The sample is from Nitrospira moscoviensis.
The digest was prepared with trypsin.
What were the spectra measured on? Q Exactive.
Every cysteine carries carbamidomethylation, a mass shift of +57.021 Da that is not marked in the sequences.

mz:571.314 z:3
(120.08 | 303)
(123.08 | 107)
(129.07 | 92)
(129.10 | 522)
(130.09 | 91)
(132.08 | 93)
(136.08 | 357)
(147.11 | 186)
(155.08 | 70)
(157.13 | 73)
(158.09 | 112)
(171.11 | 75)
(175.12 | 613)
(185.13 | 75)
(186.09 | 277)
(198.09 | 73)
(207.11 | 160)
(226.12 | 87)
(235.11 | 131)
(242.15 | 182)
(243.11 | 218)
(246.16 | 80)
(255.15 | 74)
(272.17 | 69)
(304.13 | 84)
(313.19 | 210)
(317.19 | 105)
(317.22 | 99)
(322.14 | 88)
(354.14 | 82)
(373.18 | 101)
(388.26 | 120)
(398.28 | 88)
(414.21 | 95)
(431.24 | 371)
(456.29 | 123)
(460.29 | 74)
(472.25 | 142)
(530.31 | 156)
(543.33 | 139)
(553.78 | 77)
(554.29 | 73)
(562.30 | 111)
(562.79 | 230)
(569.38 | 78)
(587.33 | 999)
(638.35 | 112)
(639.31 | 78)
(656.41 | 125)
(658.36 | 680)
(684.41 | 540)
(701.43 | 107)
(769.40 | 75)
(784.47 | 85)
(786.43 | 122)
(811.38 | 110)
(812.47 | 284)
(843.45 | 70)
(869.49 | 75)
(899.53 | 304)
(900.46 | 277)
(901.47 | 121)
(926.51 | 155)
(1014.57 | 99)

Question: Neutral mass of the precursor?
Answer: A neutral mass of 1710.920 Da follows from (m/z − 1.00728) × 3.

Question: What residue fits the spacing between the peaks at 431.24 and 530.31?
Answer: The spacing comes out at 99.07. That corresponds to valine (V), residue mass 99.07.

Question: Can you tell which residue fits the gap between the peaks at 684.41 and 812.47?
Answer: For a gap of 128.06, the match is glutamine (Q), with residue mass 128.06.

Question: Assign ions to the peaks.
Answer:
- y(1), 175.12
- y(2), 246.16
- y(3), 317.19
- y(4), 431.24
- y(5), 530.31
- y(6), 587.33
- y(7), 658.36
- y(8), 786.43
- y(9), 843.45
- y(10), 900.46
- b(3), 373.18
- b(4), 472.25
- b(6), 684.41
- b(7), 812.47
- b(8), 869.49
- b(9), 926.51
- b(16)^2+, 769.40
- y(1)-NH3, 158.09
- y(4)-NH3, 414.21
- b(5)-NH3, 554.29
- a(6), 656.41
- a(7), 784.47
- internal AG, 129.07
- internal QG, 186.09
- internal IQ, 242.15
- internal QGG, 243.11
- internal TRVV, 456.29

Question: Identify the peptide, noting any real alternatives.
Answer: DTRVVIQGGQAGVNAAR - confident

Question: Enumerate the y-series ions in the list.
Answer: y1, y2, y3, y4, y5, y6, y7, y8, y9 and y10.

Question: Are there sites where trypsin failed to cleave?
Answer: Yes, 1; the enzyme did not cut after R3.

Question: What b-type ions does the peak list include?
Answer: b3, b4, b6, b7, b8, b9 and b16.